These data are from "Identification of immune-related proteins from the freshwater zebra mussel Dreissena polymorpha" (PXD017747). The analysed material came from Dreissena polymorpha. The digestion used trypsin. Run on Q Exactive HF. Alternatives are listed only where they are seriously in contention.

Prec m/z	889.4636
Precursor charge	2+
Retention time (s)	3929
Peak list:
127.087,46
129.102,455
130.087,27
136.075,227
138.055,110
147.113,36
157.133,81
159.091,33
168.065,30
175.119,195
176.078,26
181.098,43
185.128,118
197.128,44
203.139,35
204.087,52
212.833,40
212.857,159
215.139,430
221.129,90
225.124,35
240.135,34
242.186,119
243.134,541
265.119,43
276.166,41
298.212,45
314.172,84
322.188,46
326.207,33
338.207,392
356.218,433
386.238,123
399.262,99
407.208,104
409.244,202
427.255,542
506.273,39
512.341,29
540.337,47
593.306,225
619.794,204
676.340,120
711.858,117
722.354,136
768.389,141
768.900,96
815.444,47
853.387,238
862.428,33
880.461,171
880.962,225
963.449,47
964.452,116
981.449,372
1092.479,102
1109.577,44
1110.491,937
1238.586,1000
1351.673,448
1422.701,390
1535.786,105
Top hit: EILAIKEQMESVMTR (confidence 0.99)
PTMs: none
Chemical formula: C75H132N20O25S2
Calculated mass: 1776.9114 Da
Precursor mass error: +0.7 ppm
Share of listed intensity explained: 80%
Backbone bonds with an ion: 13 of 14
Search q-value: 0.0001
From protein: C-type lectin domain-containing protein (DPMN_100969, A0A9D4R7X0)
Position in protein: 158-172
Annotated peaks:
  157.133 int(LA-CO)
  175.119 y1
  185.128 int(LA)
  215.139 a2
  225.124 b2-H2O
  242.186 int(IK)
  243.134 b2
  276.166 y2
  298.212 int(ILA)
  338.207 b3-H2O
  356.218 b3
  399.262 a4
  407.208 y3
  409.244 b4-H2O
  427.255 b4
  506.273 y4
  512.341 a5
  540.337 b5
  593.306 y5
  619.794 y10 2+
  676.340 y11 2+
  711.858 y12 2+
  722.354 y6
  768.389 y13 2+
  853.387 y7
  880.461 precursor-H2O 2+
  880.962 precursor-NH3 2+
  963.449 y8-H2O
  981.449 y8
  1092.479 y9-H2O
  1110.491 y9
  1238.586 y10
  1351.673 y11
  1422.701 y12
  1535.786 y13